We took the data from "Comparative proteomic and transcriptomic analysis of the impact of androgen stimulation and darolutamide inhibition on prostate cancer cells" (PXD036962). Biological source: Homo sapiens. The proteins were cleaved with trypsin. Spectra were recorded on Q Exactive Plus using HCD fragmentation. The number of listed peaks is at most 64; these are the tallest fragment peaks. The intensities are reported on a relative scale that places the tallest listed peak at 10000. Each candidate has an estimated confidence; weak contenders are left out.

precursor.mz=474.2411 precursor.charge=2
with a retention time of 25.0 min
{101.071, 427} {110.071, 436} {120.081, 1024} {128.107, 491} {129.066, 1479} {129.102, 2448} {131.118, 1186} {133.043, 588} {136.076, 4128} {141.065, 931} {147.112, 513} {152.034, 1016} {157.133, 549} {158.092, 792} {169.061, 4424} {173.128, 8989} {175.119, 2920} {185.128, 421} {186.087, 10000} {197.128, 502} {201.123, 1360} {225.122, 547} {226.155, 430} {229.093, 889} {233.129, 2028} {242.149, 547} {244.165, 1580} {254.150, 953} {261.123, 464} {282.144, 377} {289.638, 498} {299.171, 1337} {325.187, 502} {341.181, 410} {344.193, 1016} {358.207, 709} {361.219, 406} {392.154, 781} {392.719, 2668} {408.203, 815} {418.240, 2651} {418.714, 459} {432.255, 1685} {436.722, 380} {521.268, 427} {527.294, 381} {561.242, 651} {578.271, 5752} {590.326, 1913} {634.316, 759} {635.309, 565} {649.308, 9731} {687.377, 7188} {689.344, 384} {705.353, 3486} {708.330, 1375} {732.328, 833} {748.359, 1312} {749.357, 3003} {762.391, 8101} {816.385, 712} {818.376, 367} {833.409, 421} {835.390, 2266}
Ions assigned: 175.119 -> y(1) +R; 361.219 -> y(3) +SV; 418.240 -> y(4) +G; 578.271 -> y(5) +C(+57.02); 289.638 -> y(5)²⁺; 649.308 -> y(6) +A; 762.391 -> y(7) +L; 186.087 -> b(2) +GQ; 299.171 -> b(3) +L; 344.193 -> y(3)-NH3; 561.242 -> y(5)-NH3; 436.722 -> y(8)-H2O²⁺; 169.061 -> b(2)-NH3; 282.144 -> b(3)-NH3; 158.092 -> a(2); 157.133 -> int. LA-CO; 185.128 -> int. LA; 242.149 -> int. QL; 101.071 -> Imm-Q; 133.043 -> Imm-C(cam)
Candidates, best first:
1) GQLAC(+57.02)GSVR | 99%
Protein match: Probable cysteine--tRNA ligase, mitochondrial (CARS2, Q9HA77)